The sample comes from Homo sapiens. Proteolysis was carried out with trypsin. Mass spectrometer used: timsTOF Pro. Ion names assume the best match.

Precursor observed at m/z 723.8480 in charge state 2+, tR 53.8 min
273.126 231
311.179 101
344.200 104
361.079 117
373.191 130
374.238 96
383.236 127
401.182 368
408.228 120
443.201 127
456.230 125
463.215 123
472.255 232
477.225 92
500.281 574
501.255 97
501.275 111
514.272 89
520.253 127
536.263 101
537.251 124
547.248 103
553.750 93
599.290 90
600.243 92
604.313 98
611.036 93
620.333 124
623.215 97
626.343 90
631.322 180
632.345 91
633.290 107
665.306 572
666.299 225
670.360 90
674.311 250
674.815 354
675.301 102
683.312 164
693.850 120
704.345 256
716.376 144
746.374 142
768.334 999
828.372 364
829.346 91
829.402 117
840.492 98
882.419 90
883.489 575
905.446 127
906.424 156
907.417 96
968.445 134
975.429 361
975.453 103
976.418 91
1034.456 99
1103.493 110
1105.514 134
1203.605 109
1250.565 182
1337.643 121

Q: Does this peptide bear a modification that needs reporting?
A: Yes, the peptide has propionamide on C10.

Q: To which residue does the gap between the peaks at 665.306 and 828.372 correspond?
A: The residue mass of tyrosine (Y) is 163.063, which matches the gap of 163.066.

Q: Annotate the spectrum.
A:
b3+	344.200
internal-PFQ	373.191
b4+	472.255
y3+	477.225
internal-PFQF	520.253
y5+	665.306
y10++	674.311
y10++ 13C	674.815
y6+	828.372
y7+	975.429
y8+	1103.493
y9+	1250.565

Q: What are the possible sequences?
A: VPFQFYSTQC[Propionamide]R (prob. 0.99)

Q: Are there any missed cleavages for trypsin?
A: No site was missed.

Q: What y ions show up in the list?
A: y3, y5, y6, y7, y8, y9 and y10.

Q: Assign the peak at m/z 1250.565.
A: The ion observed at m/z 1250.565 is y9+. It represents the last 9 residues (FQFYSTQCR), charge 1+.